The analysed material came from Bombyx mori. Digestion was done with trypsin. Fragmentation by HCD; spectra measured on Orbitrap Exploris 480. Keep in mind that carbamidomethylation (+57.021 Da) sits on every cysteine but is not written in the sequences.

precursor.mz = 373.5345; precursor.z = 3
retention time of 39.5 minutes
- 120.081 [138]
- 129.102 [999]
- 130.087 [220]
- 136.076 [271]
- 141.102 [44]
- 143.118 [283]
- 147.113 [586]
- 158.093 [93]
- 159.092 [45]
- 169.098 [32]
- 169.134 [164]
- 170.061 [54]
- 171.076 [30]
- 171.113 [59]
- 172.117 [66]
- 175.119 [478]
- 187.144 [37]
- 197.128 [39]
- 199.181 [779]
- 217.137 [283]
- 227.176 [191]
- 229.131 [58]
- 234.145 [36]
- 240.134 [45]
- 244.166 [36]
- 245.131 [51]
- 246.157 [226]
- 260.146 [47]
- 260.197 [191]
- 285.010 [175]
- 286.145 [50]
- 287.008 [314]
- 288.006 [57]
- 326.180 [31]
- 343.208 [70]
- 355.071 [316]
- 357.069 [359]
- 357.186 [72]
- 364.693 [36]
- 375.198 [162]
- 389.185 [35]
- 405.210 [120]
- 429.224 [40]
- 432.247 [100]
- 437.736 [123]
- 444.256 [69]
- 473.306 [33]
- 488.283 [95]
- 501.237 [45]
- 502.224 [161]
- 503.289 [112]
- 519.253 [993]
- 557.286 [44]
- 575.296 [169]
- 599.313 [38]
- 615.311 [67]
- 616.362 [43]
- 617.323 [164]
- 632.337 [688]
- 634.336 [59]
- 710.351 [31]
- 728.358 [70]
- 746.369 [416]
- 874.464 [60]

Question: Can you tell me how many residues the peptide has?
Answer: Its length is 9 residues.

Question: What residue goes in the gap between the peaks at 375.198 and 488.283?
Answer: Gap: 113.085 | Match: leucine or isoleucine (L/I) | Residue mass: 113.084

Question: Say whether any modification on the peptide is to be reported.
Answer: Negative.

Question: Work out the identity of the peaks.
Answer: 158.093 -> y_1-NH3, 175.119 -> y_1, 217.137 -> a_2, 229.131 -> y_2-NH3, 245.131 -> b_2, 246.157 -> y_2, 357.186 -> y_3-H2O, 375.198 -> y_3, 389.185 -> internal MKE, 429.224 -> y_7-NH3++, 437.736 -> y_7++, 488.283 -> y_4, 599.313 -> y_5-H2O, 617.323 -> y_5, 728.358 -> y_6-H2O, 746.369 -> y_6, 874.464 -> y_7

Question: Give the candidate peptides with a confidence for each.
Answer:
* LMKEELEAR [0.99]